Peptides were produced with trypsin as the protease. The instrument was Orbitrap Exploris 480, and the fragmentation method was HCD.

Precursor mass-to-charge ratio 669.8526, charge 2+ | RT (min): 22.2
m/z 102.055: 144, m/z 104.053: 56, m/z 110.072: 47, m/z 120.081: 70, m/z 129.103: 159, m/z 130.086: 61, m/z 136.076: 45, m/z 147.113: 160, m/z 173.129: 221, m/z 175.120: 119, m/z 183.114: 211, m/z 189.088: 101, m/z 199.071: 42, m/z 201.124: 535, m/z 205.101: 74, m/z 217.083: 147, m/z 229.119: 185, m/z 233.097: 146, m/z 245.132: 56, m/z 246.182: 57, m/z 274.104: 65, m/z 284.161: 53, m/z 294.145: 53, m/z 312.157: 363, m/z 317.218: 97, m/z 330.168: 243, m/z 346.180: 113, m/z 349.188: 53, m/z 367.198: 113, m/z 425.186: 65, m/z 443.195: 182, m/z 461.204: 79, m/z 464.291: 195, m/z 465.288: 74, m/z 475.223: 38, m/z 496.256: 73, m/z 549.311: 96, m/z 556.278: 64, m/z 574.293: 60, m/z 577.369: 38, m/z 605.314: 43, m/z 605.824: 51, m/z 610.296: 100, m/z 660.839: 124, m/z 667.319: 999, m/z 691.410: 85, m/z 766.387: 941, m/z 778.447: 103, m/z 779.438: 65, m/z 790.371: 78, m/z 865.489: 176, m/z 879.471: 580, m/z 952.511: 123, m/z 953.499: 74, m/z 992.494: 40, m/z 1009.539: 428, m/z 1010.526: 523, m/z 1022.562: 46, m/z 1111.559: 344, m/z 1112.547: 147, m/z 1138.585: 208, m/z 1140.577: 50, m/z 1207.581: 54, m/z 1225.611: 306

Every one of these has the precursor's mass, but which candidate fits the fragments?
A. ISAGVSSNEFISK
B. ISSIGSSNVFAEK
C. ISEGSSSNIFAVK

ISEGSSSNIFAVK, labeled C. Matched fragment ions of the b and y series: 5 for A, 5 for B and 14 for C.

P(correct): 99%
Labelled peaks: 147.113 y1 +K | 246.182 y2 +V | 317.218 y3 +A | 464.291 y4 +F | 577.369 y5 +I | 691.410 y6 +N | 778.447 y7 +S | 865.489 y8 +S | 952.511 y9 +S | 1009.539 y10 +G | 1138.585 y11 +E | 1225.611 y12 +S | 201.124 b2 +IS | 330.168 b3 +E | 129.103 y1-H2O | 130.086 y1-NH3 | 992.494 y10-NH3 | 496.256 y10-H2O^2 | 1207.581 y12-H2O | 183.114 b2-H2O | 312.157 b3-H2O | 173.129 a2 | 660.839 precursor-H2O^2 | 274.104 internal-SEG | 102.055 immonium E | 120.081 immonium F